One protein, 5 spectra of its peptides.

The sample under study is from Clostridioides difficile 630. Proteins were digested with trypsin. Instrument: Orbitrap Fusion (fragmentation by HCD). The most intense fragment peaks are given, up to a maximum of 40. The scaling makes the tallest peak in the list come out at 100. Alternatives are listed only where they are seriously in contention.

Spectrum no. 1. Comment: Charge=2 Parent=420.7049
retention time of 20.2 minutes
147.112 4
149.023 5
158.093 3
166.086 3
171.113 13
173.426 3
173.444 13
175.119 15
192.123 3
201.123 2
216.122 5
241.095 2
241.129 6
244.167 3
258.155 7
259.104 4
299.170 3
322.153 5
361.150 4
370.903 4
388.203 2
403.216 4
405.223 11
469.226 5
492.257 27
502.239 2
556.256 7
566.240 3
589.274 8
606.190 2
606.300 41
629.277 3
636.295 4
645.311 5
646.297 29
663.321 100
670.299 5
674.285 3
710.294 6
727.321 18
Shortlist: {"LGNSFM(ox)R": 0.99}
Peak identities: 175.119 (y1) | 322.153 (y2) | 469.226 (y3) | 556.256 (y4) | 670.299 (y5) | 727.321 (y6) | 171.113 (b2) | 158.093 (y1-NH3) | 258.155 (y2-CH4SO) | 405.223 (y3-CH4SO) | 492.257 (y4-CH4SO) | 606.300 (y5-CH4SO) | 663.321 (y6-CH4SO) | 710.294 (y6-NH3) | 241.095 (internal GNS-H2O) | 259.104 (internal GNS)

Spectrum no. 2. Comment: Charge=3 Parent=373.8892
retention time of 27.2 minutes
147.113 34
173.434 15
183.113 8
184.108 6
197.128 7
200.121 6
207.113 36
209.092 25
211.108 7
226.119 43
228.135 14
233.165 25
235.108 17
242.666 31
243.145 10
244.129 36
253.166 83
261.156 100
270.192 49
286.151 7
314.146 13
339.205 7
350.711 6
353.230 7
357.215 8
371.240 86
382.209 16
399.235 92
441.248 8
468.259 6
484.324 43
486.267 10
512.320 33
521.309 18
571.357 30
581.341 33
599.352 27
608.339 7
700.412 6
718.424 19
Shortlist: {"LRELSFLNK": 0.99}
Peak identities: 147.113 (y1) | 261.156 (y2) | 521.309 (y4) | 608.339 (y5) | 270.192 (b2) | 399.235 (b3) | 200.121 (b3++) | 512.320 (b4) | 599.352 (b5) | 243.145 (y2-H2O) | 244.129 (y2-NH3) | 357.215 (y3-NH3) | 253.166 (b2-NH3) | 382.209 (b3-NH3) | 581.341 (b5-H2O) | 371.240 (a3) | 484.324 (a4) | 571.357 (a5) | 207.113 (internal SF-CO) | 228.135 (internal LN) | 235.108 (internal SF) | 286.151 (internal RE) | 486.267 (internal RELS)

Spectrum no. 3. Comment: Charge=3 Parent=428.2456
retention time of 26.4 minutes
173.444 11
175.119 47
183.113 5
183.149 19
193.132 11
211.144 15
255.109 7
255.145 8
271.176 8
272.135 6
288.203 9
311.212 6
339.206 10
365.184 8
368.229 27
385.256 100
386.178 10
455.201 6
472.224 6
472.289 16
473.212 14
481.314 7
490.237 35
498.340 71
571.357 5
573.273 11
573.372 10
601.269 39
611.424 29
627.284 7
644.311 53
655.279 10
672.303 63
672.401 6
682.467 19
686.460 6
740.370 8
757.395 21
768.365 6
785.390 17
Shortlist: {"DRNSQAILPLR": 0.99}
Peak identities: 175.119 (y1) | 288.203 (y2) | 385.256 (y3) | 193.132 (y3++) | 498.340 (y4) | 611.424 (y5) | 682.467 (y6) | 272.135 (b2) | 386.178 (b3) | 473.212 (b4) | 601.269 (b5) | 672.303 (b6) | 785.390 (b7) | 271.176 (y2-NH3) | 368.229 (y3-NH3) | 481.314 (y4-NH3) | 255.109 (b2-NH3) | 455.201 (b4-H2O) | 655.279 (b6-NH3) | 768.365 (b7-NH3) | 573.273 (a5) | 644.311 (a6) | 757.395 (a7) | 183.149 (internal LP-CO) | 211.144 (internal LP)

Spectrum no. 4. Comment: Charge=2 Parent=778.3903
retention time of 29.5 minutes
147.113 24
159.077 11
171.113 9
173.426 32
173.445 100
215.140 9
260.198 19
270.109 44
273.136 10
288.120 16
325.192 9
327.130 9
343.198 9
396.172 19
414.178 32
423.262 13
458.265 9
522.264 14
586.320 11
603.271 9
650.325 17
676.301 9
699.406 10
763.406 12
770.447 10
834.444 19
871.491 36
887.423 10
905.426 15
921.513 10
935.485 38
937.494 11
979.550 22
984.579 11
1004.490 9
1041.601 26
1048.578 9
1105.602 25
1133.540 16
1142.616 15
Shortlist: {"EFHYTGGLVEYIK": 0.99}
Peak identities: 147.113 (y1) | 260.198 (y2) | 423.262 (y3) | 979.550 (y9) | 1142.616 (y10) | 414.178 (b3) | 905.426 (b8) | 1004.490 (b9) | 1133.540 (b10) | 396.172 (b3-H2O)

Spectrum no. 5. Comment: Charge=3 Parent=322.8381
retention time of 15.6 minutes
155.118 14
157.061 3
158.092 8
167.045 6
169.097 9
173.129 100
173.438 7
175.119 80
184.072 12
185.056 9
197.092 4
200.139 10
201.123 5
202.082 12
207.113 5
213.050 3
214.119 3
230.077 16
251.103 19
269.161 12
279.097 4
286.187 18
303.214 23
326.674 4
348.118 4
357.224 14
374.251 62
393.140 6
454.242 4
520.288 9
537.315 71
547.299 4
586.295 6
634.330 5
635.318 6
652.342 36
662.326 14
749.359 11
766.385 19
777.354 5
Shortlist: {"TVNDYAKR": 0.99}
Peak identities: 175.119 (y1) | 303.214 (y2) | 374.251 (y3) | 537.315 (y4) | 269.161 (y4++) | 652.342 (y5) | 326.674 (y5++) | 766.385 (y6) | 201.123 (b2) | 158.092 (y1-NH3) | 286.187 (y2-NH3) | 357.224 (y3-NH3) | 520.288 (y4-NH3) | 634.330 (y5-H2O) | 635.318 (y5-NH3) | 749.359 (y6-NH3) | 173.129 (a2) | 200.139 (internal AK) | 202.082 (internal ND-CO) | 214.119 (internal VN) | 230.077 (internal ND) | 251.103 (internal DY-CO) | 279.097 (internal DY) | 393.140 (internal NDY)

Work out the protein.
DNA gyrase subunit B (gyrB, Q18C89).

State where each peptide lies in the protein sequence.
LRELSFLNK (189-197), EFHYTGGLVEYIK (215-227), TVNDYAKR (292-299), LGNSFMR (340-346), DRNSQAILPLR (437-447).

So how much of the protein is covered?
The peptides cover 48 of the 633 residues, i.e. 8%.